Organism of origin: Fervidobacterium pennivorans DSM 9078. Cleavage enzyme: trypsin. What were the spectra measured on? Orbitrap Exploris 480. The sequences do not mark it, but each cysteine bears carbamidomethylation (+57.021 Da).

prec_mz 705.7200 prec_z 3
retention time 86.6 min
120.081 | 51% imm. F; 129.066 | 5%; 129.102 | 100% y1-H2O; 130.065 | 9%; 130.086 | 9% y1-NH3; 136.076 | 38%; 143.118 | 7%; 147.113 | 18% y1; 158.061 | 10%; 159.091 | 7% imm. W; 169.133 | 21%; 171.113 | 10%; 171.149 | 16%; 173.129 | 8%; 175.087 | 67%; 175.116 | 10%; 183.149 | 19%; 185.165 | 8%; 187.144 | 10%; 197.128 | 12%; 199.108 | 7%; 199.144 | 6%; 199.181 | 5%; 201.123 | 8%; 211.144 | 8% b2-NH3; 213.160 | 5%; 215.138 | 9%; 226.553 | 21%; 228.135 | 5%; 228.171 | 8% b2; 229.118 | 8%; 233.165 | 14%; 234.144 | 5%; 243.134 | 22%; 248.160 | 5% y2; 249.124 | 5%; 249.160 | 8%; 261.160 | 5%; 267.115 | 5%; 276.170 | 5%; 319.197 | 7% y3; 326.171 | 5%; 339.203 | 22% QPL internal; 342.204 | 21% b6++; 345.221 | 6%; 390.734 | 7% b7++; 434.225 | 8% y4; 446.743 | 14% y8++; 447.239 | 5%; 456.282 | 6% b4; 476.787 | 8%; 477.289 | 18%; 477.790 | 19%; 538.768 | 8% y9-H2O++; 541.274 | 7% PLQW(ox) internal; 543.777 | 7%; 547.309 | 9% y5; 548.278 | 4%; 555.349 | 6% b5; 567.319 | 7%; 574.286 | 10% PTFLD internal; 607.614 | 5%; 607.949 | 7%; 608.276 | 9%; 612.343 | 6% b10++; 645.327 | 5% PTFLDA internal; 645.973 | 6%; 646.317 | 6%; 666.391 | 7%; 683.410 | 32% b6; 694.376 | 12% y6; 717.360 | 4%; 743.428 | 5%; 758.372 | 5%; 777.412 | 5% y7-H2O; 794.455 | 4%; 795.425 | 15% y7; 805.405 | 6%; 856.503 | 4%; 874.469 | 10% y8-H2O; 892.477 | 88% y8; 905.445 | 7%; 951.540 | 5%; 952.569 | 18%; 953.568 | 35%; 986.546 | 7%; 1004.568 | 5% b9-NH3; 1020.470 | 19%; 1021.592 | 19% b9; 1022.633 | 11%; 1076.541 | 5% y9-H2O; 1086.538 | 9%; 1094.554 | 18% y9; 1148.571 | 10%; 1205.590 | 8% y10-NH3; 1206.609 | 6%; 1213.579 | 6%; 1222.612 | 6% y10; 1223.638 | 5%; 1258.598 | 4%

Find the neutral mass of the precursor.
M = (m/z − 1.00728) × 3 = 2114.138 Da.

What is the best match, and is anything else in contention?
VKIDVQPLQW(ox)PTFLDATK
Chance of being right: 90%

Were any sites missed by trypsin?
1, on the C-terminal side of K2.

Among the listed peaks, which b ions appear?
b2, b4, b5, b6, b7, b9 and b10.

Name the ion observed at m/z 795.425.
The ion y7 accounts for m/z 795.425: the last 7 residues (TFLDATK), charge 1+.